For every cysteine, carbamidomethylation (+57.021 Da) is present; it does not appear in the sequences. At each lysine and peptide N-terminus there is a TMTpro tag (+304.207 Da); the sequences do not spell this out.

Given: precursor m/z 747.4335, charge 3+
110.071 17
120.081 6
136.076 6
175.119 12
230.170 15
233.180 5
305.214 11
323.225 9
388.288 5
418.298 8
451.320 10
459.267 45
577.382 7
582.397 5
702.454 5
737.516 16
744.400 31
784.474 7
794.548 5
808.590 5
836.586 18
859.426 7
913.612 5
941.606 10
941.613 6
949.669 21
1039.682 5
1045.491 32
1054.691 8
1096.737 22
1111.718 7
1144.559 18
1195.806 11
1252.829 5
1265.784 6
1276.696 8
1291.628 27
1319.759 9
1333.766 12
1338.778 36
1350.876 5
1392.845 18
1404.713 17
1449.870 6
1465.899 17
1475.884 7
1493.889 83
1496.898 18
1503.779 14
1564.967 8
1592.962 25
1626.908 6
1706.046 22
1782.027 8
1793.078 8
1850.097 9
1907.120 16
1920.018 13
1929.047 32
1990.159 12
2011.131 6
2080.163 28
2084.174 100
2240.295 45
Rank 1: KVIFVGEDAVDAGGVR
Est. probability: 99%
Modifications: only the fixed ones; Molecular formula: C88[13C]14H168N22[15N]4O29; Calculated monoisotopic mass: 2239.2822 Da; Precursor mass error: -1.6 ppm; Cleavages seen: 11 of 15; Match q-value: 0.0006; Source protein: Probable E3 ubiquitin-protein ligase HERC4 (Herc4, Q5PQN1); Position in protein: 739-754; Organism: Rattus norvegicus; Peptide ends: one end was not made by the enzyme; Stretches of unproven order: V10-D11, A12-V15
Peak assignments:
y1	175.119
y5	459.267
y8	744.400
y9	859.426
y11	1045.491
y12	1144.559
y13	1291.628
y14	1404.713
y15	1503.779
b1	737.516
b2	836.586
b3	949.669
b4	1096.737
b5	1195.806
b6	1252.829
b8	1496.898
b9++	784.474
b11	1782.027
a2	808.590
precursor	2240.295
imm F	120.081
cleaved tag	305.214

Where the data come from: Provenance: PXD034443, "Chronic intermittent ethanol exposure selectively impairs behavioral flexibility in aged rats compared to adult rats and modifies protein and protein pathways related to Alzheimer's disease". Species of origin: Rattus norvegicus. The protein sample was treated with trypsin for digestion. Spectra from Q Exactive HF.